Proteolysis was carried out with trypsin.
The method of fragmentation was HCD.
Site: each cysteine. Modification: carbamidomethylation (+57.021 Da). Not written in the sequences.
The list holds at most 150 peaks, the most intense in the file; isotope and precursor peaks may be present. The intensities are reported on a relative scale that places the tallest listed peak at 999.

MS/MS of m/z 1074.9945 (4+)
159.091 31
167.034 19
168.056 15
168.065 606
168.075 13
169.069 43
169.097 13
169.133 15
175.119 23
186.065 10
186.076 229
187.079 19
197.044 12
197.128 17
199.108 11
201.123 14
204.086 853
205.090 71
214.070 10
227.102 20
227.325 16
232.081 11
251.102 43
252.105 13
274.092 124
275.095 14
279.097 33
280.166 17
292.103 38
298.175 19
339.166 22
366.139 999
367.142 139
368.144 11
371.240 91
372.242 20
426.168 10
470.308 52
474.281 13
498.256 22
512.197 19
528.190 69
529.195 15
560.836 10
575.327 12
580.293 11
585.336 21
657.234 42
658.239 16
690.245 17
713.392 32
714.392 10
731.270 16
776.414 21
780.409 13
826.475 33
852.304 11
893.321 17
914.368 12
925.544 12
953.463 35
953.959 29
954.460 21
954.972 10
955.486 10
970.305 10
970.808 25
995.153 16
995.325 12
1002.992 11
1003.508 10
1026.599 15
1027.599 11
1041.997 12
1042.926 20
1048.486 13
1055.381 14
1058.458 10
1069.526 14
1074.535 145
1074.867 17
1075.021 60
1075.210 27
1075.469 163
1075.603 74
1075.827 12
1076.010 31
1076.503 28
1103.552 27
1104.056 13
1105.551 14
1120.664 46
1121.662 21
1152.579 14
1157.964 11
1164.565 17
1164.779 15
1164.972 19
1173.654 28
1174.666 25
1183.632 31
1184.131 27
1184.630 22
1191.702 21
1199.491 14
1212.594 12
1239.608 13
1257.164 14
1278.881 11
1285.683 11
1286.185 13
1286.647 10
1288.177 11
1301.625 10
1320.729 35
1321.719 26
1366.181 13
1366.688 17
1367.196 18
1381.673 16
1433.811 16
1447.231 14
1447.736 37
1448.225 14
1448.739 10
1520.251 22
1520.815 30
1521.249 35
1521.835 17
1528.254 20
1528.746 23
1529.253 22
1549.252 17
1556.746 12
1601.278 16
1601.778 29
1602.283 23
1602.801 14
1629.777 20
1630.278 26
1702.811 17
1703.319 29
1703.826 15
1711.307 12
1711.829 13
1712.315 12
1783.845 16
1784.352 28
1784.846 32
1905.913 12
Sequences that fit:
1. VSNQTLSLFFTVLQDVPVR with an N-glycan of about 2134 Da, composition not settled - 90%
Neutral mass: 4295.949 Da
Assigned peaks: 366.139: HexHexNAc, 204.086: HexNAc, 168.065: HexNAc-2H2O, 186.076: HexNAc-H2O, 367.142: HexHexNAc iso1, 371.240: y3, 205.090: HexNAc iso1, 528.190: Hex2HexNAc, 470.308: y4, 169.069: HexNAc-2H2O iso1, 1447.736: Y4++ iso1, 1320.729: y11, 826.475: y7, 713.392: y6, 1183.632: Y1++, 1173.654: y10, 1184.131: Y1++ iso1, 1174.666: y10 iso1, 175.119: y1, 1528.746: Y5++ iso1, 1529.253: Y5++ iso2, 1184.630: Y1++ iso2, 585.336: y5, 1528.254: Y5++, 372.242: y3 iso1, 187.079: HexNAc-H2O iso1, 512.197: HexHexNAcFuc, 197.128: internal-VP, 1433.811: y12, 169.133: internal-VP-CO, 1026.599: y9, 529.195: Hex2HexNAc iso1, 1447.231: Y4++, 201.123: internal-LS, 169.097: b2-H2O, 925.544: y8, 1027.599: y9 iso1, 368.144: HexHexNAc iso2, 714.392: y6 iso1